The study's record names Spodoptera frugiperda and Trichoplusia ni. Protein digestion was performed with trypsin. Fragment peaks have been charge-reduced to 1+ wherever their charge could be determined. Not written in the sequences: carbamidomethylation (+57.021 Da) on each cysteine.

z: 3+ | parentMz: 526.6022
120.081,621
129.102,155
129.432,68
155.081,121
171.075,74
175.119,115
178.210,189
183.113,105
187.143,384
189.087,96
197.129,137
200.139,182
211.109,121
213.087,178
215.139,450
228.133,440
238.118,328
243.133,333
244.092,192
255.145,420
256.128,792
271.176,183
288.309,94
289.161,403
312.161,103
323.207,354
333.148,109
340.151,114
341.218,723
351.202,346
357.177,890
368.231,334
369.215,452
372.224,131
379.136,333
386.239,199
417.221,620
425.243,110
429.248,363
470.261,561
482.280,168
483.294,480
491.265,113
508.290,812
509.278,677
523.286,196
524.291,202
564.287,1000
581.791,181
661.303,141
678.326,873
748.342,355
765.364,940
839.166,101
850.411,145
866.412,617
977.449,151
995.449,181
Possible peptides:
1) LNELLETSNFQNR 0.99
PTMs: none
Formula: C67H108N20O24
Theoretical neutral mass: 1576.7845 Da
Explained intensity: 49%
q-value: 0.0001
Neutral mass: 1576.785 Da
Assigned peaks: 175.119 -> y1; 289.161 -> y2; 417.221 -> y3; 564.287 -> y4; 678.326 -> y5; 765.364 -> y6; 866.412 -> y7; 995.449 -> y8; 228.133 -> b2; 357.177 -> b3; 470.261 -> b4; 661.303 -> y5-NH3; 748.342 -> y6-NH3; 977.449 -> y8-H2O; 211.109 -> b2-NH3; 340.151 -> b3-NH3; 200.139 -> a2; 171.075 -> int TS-H2O; 189.087 -> int TS; 215.139 -> int EL-CO; 243.133 -> int EL; 244.092 -> int NE; 120.081 -> immonium F